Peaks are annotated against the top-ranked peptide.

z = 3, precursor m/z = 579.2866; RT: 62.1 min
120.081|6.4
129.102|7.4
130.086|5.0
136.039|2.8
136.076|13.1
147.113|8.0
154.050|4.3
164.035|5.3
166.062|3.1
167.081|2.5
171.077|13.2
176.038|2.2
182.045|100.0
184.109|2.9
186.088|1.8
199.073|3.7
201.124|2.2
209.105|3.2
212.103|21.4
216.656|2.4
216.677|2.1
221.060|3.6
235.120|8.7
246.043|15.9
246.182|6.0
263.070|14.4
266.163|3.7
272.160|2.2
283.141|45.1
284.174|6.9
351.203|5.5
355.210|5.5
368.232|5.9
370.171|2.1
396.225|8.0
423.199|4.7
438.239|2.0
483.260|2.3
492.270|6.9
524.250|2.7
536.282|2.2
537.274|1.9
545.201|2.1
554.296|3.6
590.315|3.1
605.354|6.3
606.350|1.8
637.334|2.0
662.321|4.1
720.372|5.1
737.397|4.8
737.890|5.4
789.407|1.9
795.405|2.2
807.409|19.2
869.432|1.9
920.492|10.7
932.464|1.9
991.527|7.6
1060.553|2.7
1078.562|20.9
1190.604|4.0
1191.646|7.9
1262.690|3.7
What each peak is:
y1-H2O 129.102
y1-NH3 130.086
y1 147.113
b2-CH4SO 199.073
b2 263.070
y2-H2O 266.163
internal-ALS 272.160
internal-PNA 283.141
y2 284.174
y3 355.210
internal-PNAL 396.225
internal-PNALS 483.260
y4 492.270
b5 545.201
internal-PNALSA 554.296
y5 605.354
y6 720.372
y14 2+ 737.397
y7-H2O 789.407
y7 807.409
y8 920.492
y9 991.527
y10-H2O 1060.553
y10 1078.562
y11 1191.646
y12 1262.690
Peptide call: DM(+15.99)PNALSALSDLHAHK [99%]
Chemical formula: C73H118N22O25S | Calculated mass: 1734.8359 Da | Precursor mass error: +1.2 ppm | Matched intensity: 44% | Protein: Hemoglobin subunit alpha (HBA1, P69905) | Neutral mass: 1734.838 Da

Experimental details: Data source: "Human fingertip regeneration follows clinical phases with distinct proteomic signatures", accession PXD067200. The origin of the sample is Homo sapiens. The sample: material: wound fluid; clinical group: fingertip amputation wound; treatment: silicone finger cap. Proteins were proteolysed with trypsin. Analysis was carried out on Q Exactive HF.